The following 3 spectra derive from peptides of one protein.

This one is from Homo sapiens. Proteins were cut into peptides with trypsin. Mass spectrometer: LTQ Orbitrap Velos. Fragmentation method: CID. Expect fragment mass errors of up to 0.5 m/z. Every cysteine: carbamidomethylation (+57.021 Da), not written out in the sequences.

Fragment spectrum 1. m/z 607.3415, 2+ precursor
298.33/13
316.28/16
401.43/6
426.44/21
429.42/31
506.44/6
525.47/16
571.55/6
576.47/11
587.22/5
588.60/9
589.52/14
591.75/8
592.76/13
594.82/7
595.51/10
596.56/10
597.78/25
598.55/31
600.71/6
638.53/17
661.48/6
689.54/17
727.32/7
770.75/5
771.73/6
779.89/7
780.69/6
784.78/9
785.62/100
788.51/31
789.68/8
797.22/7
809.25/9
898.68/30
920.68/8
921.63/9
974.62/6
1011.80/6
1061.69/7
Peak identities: 426.44 = y4, 525.47 = y5 +V, 638.53 = y6 +L, 785.62 = y7 +F, 898.68 = y8 +I, 1011.80 = y9 +L, 506.44 = y9^2+, 316.28 = b3 +DSL, 429.42 = b4 +I, 576.47 = b5 +F, 689.54 = b6 +L, 788.51 = b7 +V, 974.62 = b9 +DA, 1061.69 = b10 +S, 298.33 = b3-18, 401.43 = a4, 661.48 = a6, 598.55 = parent-18^2+, 789.68 = b7 iso1
Top candidate: DSLIFLVDASK(+6) (0.99)

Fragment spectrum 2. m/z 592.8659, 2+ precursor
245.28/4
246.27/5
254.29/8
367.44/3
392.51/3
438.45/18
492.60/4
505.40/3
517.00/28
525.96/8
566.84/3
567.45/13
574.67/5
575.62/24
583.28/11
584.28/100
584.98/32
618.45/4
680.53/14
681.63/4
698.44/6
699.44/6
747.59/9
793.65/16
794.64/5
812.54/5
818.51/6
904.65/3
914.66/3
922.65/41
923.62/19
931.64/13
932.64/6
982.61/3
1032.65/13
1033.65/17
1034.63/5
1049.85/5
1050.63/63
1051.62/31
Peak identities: 254.29 = y2 +TK(+6), 367.44 = y3 +L, 438.45 = y4 +A, 567.45 = y5 +E, 680.53 = y6 +L, 793.65 = y7 +L, 922.65 = y8 +E, 1050.63 = y9 +Q, 525.96 = y9^2+, 505.40 = b4, 618.45 = b5 +L, 747.59 = b6 +E, 818.51 = b7 +A, 931.64 = b8 +L, 1032.65 = b9 +T, 904.65 = y8-18, 1033.65 = y9-17, 245.28 = b2-18, 246.27 = b2-17, 914.66 = b8-17, 517.00 = b9^2+ or y9-18^2+, 584.28 = parent-18^2+, 681.63 = y6 iso1, 794.64 = y7 iso1, 923.62 = y8 iso1, 932.64 = b8 iso1, 1034.63 = y9-17 iso1, 1051.62 = y9 iso1
Top candidate: K(+6)QELLEALTK(+6) (0.99)

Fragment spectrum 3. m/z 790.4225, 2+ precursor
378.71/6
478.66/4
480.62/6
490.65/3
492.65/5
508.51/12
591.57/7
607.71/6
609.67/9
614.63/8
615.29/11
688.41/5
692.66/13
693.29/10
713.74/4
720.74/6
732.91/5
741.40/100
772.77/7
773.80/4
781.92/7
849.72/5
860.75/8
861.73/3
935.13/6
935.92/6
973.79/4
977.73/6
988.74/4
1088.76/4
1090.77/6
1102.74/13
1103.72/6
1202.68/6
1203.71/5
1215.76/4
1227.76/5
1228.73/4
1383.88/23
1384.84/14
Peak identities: 378.71 = y4, 492.65 = y5 +N, 607.71 = y6 +D, 720.74 = y7 +L, 849.72 = y8 +E, 977.73 = y9 +Q, 1090.77 = y10 +L, 490.65 = b4, 860.75 = b7 +LQE, 973.79 = b8 +L, 1088.76 = b9 +D, 1202.68 = b10 +N, 713.74 = b6-18, 861.73 = b7 iso1, 1203.71 = b10 iso1
Top candidate: NIYVLQELDNPGAK(+6) (0.99)

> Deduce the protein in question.
X-ray repair cross-complementing protein 6 (XRCC6, P12956).

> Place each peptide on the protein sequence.
DSLIFLVDASK (36-46), NIYVLQELDNPGAK (101-114), KQELLEALTK (596-605).

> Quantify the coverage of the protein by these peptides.
Of the 609 residues in the protein, the peptides cover 35, or 6%.